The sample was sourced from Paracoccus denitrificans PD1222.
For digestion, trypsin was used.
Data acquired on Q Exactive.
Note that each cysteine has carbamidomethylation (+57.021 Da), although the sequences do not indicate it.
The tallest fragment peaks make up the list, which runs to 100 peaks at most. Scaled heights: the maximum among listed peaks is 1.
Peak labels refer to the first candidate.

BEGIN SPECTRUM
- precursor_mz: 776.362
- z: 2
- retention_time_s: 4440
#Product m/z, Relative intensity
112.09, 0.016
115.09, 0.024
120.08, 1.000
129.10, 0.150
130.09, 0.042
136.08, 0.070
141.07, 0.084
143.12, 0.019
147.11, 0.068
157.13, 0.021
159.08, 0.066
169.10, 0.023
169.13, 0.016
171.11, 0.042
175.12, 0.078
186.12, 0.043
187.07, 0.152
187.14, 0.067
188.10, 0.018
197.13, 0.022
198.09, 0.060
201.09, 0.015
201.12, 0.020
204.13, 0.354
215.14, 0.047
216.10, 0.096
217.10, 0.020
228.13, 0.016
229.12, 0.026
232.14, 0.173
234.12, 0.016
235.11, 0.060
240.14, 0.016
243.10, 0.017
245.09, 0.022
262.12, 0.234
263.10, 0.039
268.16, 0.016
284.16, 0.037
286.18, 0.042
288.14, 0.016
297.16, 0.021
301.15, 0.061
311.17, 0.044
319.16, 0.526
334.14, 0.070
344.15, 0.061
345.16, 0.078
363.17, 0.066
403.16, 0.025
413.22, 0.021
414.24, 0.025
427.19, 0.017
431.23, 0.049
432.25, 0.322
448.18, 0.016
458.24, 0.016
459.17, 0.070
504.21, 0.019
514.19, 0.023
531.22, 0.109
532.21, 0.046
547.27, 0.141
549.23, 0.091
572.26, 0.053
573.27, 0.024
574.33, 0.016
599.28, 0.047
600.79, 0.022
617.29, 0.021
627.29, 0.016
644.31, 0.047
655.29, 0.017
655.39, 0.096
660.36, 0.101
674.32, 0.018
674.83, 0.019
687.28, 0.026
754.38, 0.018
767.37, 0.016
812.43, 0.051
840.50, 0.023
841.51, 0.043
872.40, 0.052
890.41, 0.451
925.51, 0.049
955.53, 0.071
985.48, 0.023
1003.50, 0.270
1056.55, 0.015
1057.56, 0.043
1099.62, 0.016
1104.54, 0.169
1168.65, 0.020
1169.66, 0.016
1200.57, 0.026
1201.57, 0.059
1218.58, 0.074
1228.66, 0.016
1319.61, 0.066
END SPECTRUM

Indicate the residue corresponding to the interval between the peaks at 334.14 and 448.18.
The step is 114.04; asparagine (N) has residue mass 114.04 and matches it.

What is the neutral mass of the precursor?
1550.709 Da, which is the difference m/z − 1.00728 multiplied by 2.

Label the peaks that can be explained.
120.08 = F immonium | 319.16 = y3 | 890.41 = y8 | 204.13 = y2 | 432.25 = y4 | 1003.50 = y9 | 262.12 = internal-FN | 1104.54 = y10 | 187.07 = b2 | 129.10 = y1-H2O | 547.27 = y5 | 531.22 = b5-H2O | 660.36 = y6 | 216.10 = internal-NT | 549.23 = b5 | 345.16 = internal-FNT-H2O | 1218.58 = y11 | 334.14 = b3 | 459.17 = internal-DDLD | 147.11 = y1 | 187.14 = internal-TI-CO | 159.08 = a2 | 363.17 = internal-FNT | 301.15 = y3-H2O | 344.15 = internal-IDD | 235.11 = internal-DF-CO | 198.09 = internal-NT-H2O | 1201.57 = y11-NH3 | 872.40 = y8-H2O | 215.14 = internal-TI | 644.31 = b6-H2O | 186.12 = y2-H2O | 130.09 = y1-NH3 | 263.10 = internal-DF | 1200.57 = y11-H2O | 229.12 = internal-ID | 414.24 = y4-H2O | 985.48 = y9-H2O | 600.79 = y11-H2O(2+) | 197.13 = internal-TI-H2O | 201.12 = internal-ID-CO | 674.83 = y12-H2O(2+) M+1 | 188.10 = internal-NT-CO | 674.32 = y12-H2O(2+) | 448.18 = b4 | 234.12 = internal-FN-CO

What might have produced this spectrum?
1. ADFNTIDDLDLDGK, 99%
Probable second peptide in the scan: ERAEAIAALMVAEQGKPLAQAR (3+), giving 175.12 = y1 | 655.39 = y6 | 812.43 = b8 | 840.50 = y8 | 925.51 = b9 | 1056.55 = b10 | 1168.65 = y11